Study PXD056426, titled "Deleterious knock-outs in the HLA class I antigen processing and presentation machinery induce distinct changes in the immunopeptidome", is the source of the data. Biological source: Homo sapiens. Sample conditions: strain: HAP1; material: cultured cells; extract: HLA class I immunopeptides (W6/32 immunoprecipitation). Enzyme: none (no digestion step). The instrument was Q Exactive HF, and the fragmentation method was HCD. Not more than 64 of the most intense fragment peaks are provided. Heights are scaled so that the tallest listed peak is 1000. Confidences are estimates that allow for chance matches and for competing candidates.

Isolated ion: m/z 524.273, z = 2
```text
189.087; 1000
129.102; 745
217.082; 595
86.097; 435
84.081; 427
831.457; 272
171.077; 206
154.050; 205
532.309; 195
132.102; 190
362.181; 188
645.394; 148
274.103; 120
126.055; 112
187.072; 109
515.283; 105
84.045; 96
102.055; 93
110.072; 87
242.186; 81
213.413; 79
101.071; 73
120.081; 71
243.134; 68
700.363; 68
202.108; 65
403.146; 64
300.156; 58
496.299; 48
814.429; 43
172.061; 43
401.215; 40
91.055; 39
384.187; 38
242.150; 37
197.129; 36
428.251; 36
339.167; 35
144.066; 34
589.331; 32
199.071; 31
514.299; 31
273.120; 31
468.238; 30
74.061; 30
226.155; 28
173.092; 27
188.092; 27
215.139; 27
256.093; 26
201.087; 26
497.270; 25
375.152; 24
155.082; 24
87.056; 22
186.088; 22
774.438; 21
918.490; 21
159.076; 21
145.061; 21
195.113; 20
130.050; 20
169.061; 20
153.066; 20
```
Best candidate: SEGEIKSGQL
Probability: 99%
Alternative assignments: -
Formula: C43H74N12O18
Calculated mass: 1046.5244 Da
Matched intensity: 65%
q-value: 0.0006
Annotated peaks:
189.087 → a2
217.082 → b2
86.097 → L/I immonium
84.081 → K-17 immonium
831.457 → y8
532.309 → y5
132.102 → y1
645.394 → y6
274.103 → b3
187.072 → internal EG
515.283 → y5-17
84.045 → E-18 immonium
102.055 → E immonium
242.186 → internal IK
101.071 → Q immonium
243.134 → y2-17
403.146 → b4
300.156 → y3-17
814.429 → y8-17
401.215 → internal KSGQ
242.150 → y2-18
428.251 → internal GEIK
199.071 → b2-18
514.299 → y5-18
273.120 → internal SGQ
256.093 → b3-18
375.152 → a4
186.088 → internal GQ
774.438 → y7
159.076 → internal EG-28
145.061 → internal SG
169.061 → internal EG-18